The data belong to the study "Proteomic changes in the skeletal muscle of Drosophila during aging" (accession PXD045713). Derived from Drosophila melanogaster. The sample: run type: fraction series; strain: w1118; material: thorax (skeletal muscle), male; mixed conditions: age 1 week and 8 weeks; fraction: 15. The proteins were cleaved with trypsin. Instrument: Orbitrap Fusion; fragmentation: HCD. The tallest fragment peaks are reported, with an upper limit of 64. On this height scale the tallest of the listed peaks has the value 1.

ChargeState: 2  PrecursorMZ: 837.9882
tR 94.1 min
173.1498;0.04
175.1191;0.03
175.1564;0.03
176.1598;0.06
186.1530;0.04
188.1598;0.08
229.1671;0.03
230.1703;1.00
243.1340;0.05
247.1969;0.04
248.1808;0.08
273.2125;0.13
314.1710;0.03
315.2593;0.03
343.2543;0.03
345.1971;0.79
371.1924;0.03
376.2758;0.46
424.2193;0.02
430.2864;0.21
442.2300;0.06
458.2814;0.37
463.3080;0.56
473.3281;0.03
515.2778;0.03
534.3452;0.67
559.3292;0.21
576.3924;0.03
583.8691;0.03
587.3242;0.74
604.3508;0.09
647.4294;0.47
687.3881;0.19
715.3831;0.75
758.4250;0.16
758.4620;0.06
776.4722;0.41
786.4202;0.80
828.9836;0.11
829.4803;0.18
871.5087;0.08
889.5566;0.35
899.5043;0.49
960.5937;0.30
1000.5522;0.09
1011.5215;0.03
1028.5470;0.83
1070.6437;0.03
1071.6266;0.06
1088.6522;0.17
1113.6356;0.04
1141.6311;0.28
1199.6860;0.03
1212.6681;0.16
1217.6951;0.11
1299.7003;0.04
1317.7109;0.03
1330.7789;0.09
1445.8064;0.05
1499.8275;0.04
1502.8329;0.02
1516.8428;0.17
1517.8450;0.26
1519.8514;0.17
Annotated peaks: 376.28 y1, 463.31 y2, 534.35 y3, 647.43 y4, 776.47 y5, 889.56 y6, 960.59 y7, 1088.65 y8, 1217.70 y9, 1330.78 y10, 345.20 b1, 458.28 b2, 587.32 b3, 715.38 b4, 786.42 b5, 899.50 b6, 1028.55 b7, 1141.63 b8, 1212.67 b9, 1299.70 b10, 758.46 y5-H2O, 1070.64 y8-H2O, 1071.63 y8-NH3, 1199.69 y9-H2O, 1011.52 b7-NH3, 430.29 a2, 559.33 a3, 687.39 a4, 758.43 a5, 871.51 a6, 1000.55 a7, 1113.64 a8, 828.98 precursor-H2O 2+, 829.48 precursor-NH3 2+, 243.13 LE internal, 314.17 ALE internal, 371.19 LEQ internal, 442.23 LEQA internal, 230.17 tag ion
Possible sequences:
* (tmt)-DLEQALEIASK(tmt), probability 0.99
Mods: a TMT 6/10/11-plex tag on the N-terminus and a TMT 6/10/11-plex tag on K11
Chemical formula: C68[13C]8H129N15[15N]2O24
Calculated mass: 1673.9605 Da
Precursor mass error: +0.8 ppm
Explained intensity: 88%
Bond coverage: 10 of 10
Protein match: cystathionine gamma-lyase (Cth, O97121)
Residues: 382-392
Measured neutral mass: 1673.962 Da